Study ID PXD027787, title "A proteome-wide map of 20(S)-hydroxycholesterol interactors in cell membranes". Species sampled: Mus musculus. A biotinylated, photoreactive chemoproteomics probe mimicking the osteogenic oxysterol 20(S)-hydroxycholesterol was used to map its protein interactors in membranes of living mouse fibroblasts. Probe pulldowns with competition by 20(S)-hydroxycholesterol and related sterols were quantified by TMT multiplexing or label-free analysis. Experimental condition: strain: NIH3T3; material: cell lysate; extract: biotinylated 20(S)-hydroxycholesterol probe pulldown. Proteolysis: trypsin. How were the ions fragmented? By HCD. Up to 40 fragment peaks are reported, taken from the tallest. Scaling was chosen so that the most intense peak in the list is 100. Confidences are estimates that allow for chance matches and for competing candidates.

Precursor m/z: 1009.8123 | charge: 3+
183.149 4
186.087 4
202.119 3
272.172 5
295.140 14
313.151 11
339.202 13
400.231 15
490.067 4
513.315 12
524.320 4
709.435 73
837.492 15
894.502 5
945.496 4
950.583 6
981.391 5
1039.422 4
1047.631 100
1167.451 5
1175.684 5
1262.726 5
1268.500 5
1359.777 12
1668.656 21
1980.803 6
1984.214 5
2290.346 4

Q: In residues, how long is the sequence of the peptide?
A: 29 amino acid residues.

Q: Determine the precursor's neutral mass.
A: 3026.415 Da, found by subtracting 1.00728 from the m/z and multiplying the difference by 3.

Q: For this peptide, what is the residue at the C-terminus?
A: Arginine, written R.

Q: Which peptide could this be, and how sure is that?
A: GQEEEAEHAGETLGDDPSQPLQPVLGAPR
Chance of being right: 0.99

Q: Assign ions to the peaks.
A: 272.172: y2, 400.231: y4, 513.315: y5, 709.435: y7, 837.492: y8, 950.583: y9, 1047.631: y10, 524.320: y10^2+, 1175.684: y11, 1262.726: y12, 1359.777: y13, 186.087: b2, 981.391: b9, 1167.451: b11, 1268.500: b12, 1668.656: b16, 1980.803: b19, 1039.422: b20^2+, 295.140: internal PSQ-H2O, 313.151: internal PSQ, 339.202: internal QPL

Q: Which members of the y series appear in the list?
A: y2, y4, y5, y7, y8, y9, y10, y11, y12 and y13.

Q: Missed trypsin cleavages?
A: No.

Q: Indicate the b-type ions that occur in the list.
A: b2, b9, b11, b12, b16, b19 and b20.

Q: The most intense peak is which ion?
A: The signal at m/z 1047.631 is annotated y10: the last 10 residues (PLQPVLGAPR), charge 1+.